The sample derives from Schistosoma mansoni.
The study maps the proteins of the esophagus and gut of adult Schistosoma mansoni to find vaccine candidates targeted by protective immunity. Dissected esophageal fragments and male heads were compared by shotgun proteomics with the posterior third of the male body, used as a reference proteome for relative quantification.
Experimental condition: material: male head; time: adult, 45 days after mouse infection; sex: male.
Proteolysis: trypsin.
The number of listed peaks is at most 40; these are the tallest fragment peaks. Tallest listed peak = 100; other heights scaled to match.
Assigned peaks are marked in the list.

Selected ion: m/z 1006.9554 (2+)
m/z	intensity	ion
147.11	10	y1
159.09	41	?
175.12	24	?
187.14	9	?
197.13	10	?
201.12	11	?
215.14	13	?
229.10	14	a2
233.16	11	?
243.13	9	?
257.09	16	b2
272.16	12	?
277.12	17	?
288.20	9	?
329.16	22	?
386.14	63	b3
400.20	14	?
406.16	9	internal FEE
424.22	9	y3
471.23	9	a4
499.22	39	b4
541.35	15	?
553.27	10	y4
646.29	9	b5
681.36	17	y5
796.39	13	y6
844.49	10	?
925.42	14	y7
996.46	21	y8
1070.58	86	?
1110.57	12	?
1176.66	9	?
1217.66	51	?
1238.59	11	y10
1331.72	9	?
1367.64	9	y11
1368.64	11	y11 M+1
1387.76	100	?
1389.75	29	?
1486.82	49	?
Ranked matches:
1. C[Pyro-carbamidomethyl]IELFEEIAEDKENYK 75%
Precursor neutral mass: 2011.896 Da